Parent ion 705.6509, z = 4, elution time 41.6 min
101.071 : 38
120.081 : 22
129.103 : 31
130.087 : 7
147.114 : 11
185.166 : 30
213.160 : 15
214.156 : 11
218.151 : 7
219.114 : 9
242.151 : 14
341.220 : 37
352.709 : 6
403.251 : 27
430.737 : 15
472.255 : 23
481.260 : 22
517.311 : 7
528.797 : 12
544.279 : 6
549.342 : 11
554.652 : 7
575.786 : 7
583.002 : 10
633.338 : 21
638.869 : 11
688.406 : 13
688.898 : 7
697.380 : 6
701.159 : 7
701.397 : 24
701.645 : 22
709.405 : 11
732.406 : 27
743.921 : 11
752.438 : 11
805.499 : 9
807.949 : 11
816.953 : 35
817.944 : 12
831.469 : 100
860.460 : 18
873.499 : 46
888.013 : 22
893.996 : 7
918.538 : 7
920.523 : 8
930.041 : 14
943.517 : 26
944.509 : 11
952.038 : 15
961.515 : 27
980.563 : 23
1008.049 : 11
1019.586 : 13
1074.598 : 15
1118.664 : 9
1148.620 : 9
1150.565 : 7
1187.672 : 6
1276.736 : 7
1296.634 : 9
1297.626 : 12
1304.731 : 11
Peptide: LARYEVQTLLEQVKDLDGAKFLAAK (confidence 99%)
Calculated monoisotopic mass: 2818.5593 Da; Error: +5.4 ppm; Intensity explained: 57%; Cleavages seen: 15 of 24; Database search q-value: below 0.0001; Measured neutral mass: 2818.574 Da; Order not fixed by the main ion series: L1-E5, K14-D15, G18-K20, F21-A23
Explained peaks:
  101.071 imm Q
  120.081 imm F
  129.103 y1-H2O+
  130.087 y1-NH3+
  147.114 y1+
  218.151 y2+
  403.251 y8++
  430.737 b7++
  472.255 b8-H2O++
  481.260 b8++
  517.311 y10++
  528.797 b9-H2O++
  549.342 y5+
  633.338 b5+
  638.869 y12++
  688.406 y13++
  701.397 precursor-NH3++++
  701.645 precursor-NH3++++ isotope
  732.406 b6+
  743.921 y14-NH3++
  752.438 y14++
  805.499 y8+
  807.949 y15-H2O++
  816.953 y15++
  860.460 b7+
  873.499 y16++
  893.996 b15++
  920.523 y9+
  930.041 y17++
  961.515 b8+
  980.563 y18++
  1008.049 b17++
  1074.598 b9+
  1276.736 y12+
Likely interfering peptide: VIQLPFLGEVTTTSLVNRK [z=3] - b2+ 213.160, b3+ 341.220, y8+ 918.538, y9+ 1019.586, y10+ 1118.664, y12+ 1304.731

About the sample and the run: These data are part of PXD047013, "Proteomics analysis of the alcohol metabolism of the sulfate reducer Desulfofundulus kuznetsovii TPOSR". The sample material stems from Desulfofundulus sp. TPOSR. The sample: strain: TPOSR (DSM 110707); genome: GCF_011393055.1; material: cells; treatment: lactate (20 mM) as electron donor; time: mid-exponential phase. Cleavage enzyme: trypsin. The mass spectrometer used was Orbitrap Exploris 480, with HCD as the fragmentation method.